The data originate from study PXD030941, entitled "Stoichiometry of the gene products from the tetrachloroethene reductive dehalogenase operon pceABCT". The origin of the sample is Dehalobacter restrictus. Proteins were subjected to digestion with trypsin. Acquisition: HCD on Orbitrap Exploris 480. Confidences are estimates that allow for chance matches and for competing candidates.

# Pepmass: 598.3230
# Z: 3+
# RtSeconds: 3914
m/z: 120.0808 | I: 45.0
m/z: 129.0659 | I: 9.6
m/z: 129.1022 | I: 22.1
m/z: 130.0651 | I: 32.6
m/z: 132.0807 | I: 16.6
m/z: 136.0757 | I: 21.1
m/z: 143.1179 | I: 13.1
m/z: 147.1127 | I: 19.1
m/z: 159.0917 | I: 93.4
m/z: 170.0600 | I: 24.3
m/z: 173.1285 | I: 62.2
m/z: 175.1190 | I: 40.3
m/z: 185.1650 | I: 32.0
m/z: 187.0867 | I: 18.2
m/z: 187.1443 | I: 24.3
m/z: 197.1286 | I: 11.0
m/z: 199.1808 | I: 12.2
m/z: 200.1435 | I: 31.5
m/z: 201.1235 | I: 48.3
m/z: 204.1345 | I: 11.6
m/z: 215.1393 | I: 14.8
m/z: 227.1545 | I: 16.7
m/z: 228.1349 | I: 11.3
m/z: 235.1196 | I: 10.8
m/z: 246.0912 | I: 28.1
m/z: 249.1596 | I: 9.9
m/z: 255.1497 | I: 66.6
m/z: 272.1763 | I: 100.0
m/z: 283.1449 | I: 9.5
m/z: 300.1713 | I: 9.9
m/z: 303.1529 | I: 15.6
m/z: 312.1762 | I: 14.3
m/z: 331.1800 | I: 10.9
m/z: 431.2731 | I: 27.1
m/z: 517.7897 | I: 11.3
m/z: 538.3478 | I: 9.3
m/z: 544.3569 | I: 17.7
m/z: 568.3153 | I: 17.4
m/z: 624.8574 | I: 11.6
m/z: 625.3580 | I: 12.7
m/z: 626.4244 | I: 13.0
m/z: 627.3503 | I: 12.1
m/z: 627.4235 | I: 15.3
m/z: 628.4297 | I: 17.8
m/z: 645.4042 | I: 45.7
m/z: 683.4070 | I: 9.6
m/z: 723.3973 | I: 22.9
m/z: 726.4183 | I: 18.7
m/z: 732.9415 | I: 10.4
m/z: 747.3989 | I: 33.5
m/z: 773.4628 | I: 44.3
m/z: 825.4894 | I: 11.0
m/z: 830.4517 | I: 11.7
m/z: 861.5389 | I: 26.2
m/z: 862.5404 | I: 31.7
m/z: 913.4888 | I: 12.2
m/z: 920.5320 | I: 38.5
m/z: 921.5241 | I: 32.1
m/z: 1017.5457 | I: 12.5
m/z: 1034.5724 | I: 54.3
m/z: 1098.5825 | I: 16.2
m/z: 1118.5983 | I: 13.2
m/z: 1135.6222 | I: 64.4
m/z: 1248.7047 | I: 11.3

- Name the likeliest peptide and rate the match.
  WLGGMLTNFQTIQKR
Chance of being right: 0.99

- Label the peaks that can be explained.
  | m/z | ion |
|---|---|
| 120.08 | imm. F |
| 159.09 | imm. W |
| 175.12 | y1 |
| 187.14 | int. LT-CO |
| 197.13 | int. LT-H2O |
| 215.14 | int. LT |
| 228.13 | int. LGG |
| 246.09 | int. GGM |
| 272.18 | a2 |
| 300.17 | b2 |
| 431.27 | y3 |
| 517.79 | y8^2+ |
| 544.36 | y4 |
| 568.32 | y9^2+ |
| 624.86 | y10^2+ |
| 625.36 | y10^2+ isotope |
| 645.40 | y5 |
| 747.40 | y13^2+ |
| 773.46 | y6 |
| 920.53 | y7 |
| 1017.55 | y8-NH3 |
| 1034.57 | y8 |
| 1118.60 | y9-NH3 |
| 1135.62 | y9 |
| 1248.70 | y10 |